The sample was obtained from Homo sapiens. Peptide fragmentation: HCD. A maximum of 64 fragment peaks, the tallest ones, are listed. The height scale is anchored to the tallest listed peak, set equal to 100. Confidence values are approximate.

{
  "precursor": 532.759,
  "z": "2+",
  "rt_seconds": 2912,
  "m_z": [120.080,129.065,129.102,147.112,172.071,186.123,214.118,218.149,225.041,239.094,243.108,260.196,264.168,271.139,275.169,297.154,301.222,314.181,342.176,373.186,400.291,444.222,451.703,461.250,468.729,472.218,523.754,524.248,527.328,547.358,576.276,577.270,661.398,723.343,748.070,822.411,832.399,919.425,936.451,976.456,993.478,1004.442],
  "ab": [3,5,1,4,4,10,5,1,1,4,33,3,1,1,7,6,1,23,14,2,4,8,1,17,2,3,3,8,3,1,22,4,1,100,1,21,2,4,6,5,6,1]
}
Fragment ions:
120.080 → F immonium
129.065 → b2
129.102 → y1-H2O
147.112 → y1
172.071 → internal GN
186.123 → internal NV-CO
214.118 → internal NV
218.149 → y2
243.108 → b3
271.139 → internal GNV
275.169 → y3
314.181 → a4
342.176 → b4
444.222 → y4-NH3
461.250 → y4
468.729 → y8++
472.218 → b5-NH3
523.754 → p-H2O++
524.248 → p-NH3++
576.276 → y5
723.343 → y6
822.411 → y7
919.425 → y8-NH3
936.451 → y8
976.456 → y9-NH3
993.478 → y9
Best match: AGNVFDWGAK (99%)
Mods: none; Elemental formula: C49H69N13O14; Explained intensity: 90%; Bond coverage: 9 of 9; Protein match: 4'-phosphopantetheine phosphatase (PANK4, Q9NVE7); Residues: 563-572; Measured neutral mass: 1063.503 Da; Residues the ladder does not order: none